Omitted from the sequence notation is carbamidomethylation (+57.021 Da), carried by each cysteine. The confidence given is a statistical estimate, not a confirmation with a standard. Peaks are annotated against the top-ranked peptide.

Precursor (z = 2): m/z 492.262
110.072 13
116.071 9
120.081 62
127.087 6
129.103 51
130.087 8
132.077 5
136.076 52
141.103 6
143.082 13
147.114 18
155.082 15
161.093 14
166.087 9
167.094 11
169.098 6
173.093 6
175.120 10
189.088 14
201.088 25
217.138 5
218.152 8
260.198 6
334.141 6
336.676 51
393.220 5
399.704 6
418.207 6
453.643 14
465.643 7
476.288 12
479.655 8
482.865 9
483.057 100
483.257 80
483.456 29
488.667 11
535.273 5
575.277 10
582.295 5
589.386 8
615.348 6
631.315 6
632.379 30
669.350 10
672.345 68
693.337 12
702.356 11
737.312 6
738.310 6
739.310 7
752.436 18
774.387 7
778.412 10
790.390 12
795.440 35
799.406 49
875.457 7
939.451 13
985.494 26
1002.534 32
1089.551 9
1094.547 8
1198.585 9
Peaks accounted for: 147.114 [y1], 476.288 [y4], 632.379 [y6], 795.440 [y7], 189.088 [b2], 129.103 [y1-18], 130.087 [y1-17], 615.348 [y6-17], 778.412 [y7-17], 334.141 [b3-18], 161.093 [a2], 483.257 [parent-18^2], 136.076 [Y immonium]
Peptide call: STYGVTK[Carbamyl]GK
P(correct): 90%
Explained intensity: 30%
Bonds covered: 4 of 8
Taxon: Homo sapiens
Neutral mass: 982.509 Da

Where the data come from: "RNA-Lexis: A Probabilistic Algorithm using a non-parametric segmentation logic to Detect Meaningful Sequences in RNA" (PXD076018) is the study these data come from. Species of origin: Homo sapiens. Peptides were produced with trypsin as the protease. Mass spectrometer used: Orbitrap Exploris 480. Fragment peaks have been charge-reduced to 1+ wherever their charge could be determined.